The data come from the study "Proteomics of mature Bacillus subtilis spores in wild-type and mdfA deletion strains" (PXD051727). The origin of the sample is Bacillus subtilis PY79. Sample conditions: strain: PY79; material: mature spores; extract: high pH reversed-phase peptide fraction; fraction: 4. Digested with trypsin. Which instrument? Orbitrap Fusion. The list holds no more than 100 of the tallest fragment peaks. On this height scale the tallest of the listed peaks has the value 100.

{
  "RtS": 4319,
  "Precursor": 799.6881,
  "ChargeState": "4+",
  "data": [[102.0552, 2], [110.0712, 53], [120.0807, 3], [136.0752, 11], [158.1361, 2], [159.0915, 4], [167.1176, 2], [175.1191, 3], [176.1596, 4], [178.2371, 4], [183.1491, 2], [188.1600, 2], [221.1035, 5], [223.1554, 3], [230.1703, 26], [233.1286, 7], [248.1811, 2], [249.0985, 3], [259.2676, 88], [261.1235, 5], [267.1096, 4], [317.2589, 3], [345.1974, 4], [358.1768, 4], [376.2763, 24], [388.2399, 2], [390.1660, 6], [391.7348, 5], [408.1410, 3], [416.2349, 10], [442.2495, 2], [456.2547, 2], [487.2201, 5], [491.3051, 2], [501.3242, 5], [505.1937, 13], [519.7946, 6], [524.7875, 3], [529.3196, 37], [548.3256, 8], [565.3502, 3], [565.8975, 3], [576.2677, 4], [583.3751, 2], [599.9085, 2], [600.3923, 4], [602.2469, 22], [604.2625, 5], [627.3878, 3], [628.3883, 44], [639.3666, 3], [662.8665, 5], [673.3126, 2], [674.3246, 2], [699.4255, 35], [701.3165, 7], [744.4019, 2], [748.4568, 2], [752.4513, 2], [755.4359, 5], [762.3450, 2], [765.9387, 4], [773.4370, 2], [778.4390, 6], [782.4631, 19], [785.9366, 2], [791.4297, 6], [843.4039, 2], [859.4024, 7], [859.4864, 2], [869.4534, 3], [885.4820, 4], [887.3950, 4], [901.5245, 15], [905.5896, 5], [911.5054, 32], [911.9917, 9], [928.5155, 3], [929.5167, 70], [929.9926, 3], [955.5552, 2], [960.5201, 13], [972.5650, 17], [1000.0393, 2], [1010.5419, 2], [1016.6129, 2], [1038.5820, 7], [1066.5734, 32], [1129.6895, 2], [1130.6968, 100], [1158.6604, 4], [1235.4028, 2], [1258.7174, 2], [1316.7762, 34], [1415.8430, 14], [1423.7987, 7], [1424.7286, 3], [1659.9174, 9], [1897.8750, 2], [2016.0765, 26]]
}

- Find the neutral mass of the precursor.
  Neutral mass = 4 × (m/z − 1.00728) = 3194.723 Da.

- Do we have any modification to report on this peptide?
  Yes. What should be reported: a TMT 6/10/11-plex tag on the N-terminus, a TMT 6/10/11-plex tag on K19 and a TMT 6/10/11-plex tag on K22.

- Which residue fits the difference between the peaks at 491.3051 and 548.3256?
  For a gap of 57.0205, the match is glycine (G), with residue mass 57.0215.

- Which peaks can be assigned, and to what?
  376.2763 (y1 +K[+229.1629]), 491.3051 (y2 +D), 548.3256 (y3 +G), 905.5896 (y4 +K[+229.1629]), 1130.6968 (y6 +PQ), 1316.7762 (y7 +W), 1415.8430 (y8 +V), 765.9387 (y9++ +D), 1659.9174 (y10 +E), 911.9917 (y11++ +Y), 960.5201 (y12++ +P), 345.1974 (b1 +[+229.1629]-D), 416.2349 (b2 +A), 529.3196 (b3 +L), 628.3883 (b4 +V), 699.4255 (b5 +A), 929.5167 (b7 +TE), 1066.5734 (b8 +H), 1016.6129 (y5-NH3), 1000.0393 (y13-H2O++), 782.4631 (b6-H2O), 911.5054 (b7-H2O), 524.7875 (b8-H2O++), 388.2399 (a2), 501.3242 (a3), 600.3923 (a4), 901.5245 (a7), 1038.5820 (a8), 233.1286 (internal PY-CO), 249.0985 (internal EH-H2O), 261.1235 (internal PY), 267.1096 (internal EH), 358.1768 (internal PPY), 390.1660 (internal PYE), 408.1410 (internal YED), 487.2201 (internal PPYE), 505.1937 (internal PYED), 583.3751 (internal PQK[+229.1629]), 602.2469 (internal PPYED), 604.2625 (internal PYEDV), 701.3165 (internal PPYEDV), 102.0552 (Imm-E), 110.0712 (Imm-H), 136.0752 (Imm-Y), 159.0915 (Imm-W), 230.1703 (cleaved tag)

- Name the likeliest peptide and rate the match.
  [+229.1629]-DALVATEHLPPYEDVWPQK[+229.1629]GDK[+229.1629] (99%)

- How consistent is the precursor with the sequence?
  Compared with the calculated m/z (799.6878), the error amounts to +0.4 ppm.

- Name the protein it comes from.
  Uncharacterized protein YitL (yitL, O06747), residues 110 to 131.